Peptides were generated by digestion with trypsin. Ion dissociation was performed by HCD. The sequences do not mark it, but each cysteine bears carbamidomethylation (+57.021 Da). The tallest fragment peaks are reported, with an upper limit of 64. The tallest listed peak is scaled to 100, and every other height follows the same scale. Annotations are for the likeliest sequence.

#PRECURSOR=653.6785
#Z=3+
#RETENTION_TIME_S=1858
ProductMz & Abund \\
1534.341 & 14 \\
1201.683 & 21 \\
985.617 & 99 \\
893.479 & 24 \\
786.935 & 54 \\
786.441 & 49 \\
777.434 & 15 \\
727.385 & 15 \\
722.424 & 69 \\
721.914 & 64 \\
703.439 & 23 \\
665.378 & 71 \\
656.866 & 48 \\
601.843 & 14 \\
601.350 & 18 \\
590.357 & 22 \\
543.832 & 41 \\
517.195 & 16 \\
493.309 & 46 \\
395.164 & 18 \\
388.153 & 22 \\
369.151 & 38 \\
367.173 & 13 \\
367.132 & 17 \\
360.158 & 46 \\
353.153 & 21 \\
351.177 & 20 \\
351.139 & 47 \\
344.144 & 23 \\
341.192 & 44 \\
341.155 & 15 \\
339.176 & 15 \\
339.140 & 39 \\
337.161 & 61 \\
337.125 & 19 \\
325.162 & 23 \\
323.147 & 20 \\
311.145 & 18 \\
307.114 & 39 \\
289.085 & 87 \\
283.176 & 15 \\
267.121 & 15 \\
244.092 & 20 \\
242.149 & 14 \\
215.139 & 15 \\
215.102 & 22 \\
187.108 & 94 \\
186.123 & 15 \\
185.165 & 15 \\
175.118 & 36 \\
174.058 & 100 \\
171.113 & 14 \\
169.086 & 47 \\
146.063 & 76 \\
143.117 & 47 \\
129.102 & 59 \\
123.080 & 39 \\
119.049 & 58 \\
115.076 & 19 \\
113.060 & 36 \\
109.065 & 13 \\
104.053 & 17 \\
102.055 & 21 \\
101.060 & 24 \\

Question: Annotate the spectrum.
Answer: y1 175.118 | y5 590.357 | y6 703.439 | y9 985.617 | y9++ 493.309 | y10++ 543.832 | y11 1201.683 | y11++ 601.350 | y12++ 665.378 | y13++ 721.914 | y14++ 786.441 | y16++ 893.479 | b1 174.058 | b2 289.085 | b3 388.153 | b4 517.195 | y12-NH3++ 656.866 | y14-H2O++ 777.434 | a1 146.063 | a3 360.158 | internal-GK 186.123 | internal-DV-CO 187.108 | internal-DV 215.102 | internal-IQ 242.149 | internal-QD 244.092 | internal-PGK 283.176 | internal-DVE 344.144 | E immonium 102.055 | M immonium 104.053

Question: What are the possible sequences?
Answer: [Acetyl]-MDVEIQDTPGKISISKR - 0.99